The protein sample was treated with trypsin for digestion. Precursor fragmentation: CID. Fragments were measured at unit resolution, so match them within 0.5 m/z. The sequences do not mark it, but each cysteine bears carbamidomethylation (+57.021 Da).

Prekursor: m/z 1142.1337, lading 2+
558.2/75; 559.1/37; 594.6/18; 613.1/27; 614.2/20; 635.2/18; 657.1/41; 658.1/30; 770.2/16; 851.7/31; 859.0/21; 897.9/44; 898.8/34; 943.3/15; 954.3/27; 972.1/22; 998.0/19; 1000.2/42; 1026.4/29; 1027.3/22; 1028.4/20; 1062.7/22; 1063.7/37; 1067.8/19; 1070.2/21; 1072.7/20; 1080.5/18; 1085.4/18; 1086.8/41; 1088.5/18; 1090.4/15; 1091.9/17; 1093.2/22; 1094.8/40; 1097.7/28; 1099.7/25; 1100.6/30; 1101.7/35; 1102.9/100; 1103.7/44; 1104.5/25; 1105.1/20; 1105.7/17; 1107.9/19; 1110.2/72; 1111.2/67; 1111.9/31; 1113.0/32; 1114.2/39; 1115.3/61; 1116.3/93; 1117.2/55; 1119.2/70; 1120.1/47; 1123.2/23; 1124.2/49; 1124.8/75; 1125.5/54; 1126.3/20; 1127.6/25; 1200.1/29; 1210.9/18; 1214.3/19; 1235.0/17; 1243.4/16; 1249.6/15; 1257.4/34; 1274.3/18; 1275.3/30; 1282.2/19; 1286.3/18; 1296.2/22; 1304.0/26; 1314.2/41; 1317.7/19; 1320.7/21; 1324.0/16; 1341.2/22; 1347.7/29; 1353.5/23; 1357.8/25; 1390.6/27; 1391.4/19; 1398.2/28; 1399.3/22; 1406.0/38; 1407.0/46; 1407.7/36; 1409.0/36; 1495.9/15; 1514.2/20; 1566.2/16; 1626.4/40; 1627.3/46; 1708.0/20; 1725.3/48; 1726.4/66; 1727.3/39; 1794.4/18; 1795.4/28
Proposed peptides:
1. DFILPSGSLLVDGGAAIVPNVTK (0.90)
Explained intensity: 10% | Cleavages seen: 5 of 22 | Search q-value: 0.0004 | Measured neutral mass: 2282.253 Da | Order taken from the database: D1-L4, P5-D12, G13-A16, P19-K23
Peak labels:
ion	m/z
y5	558.2
y5 M+1	559.1
y6	657.1
y7	770.2
y19^2	897.9
y11	1026.4
y11 M+1	1027.3
b12	1257.4
y14 or b14-H2O	1353.5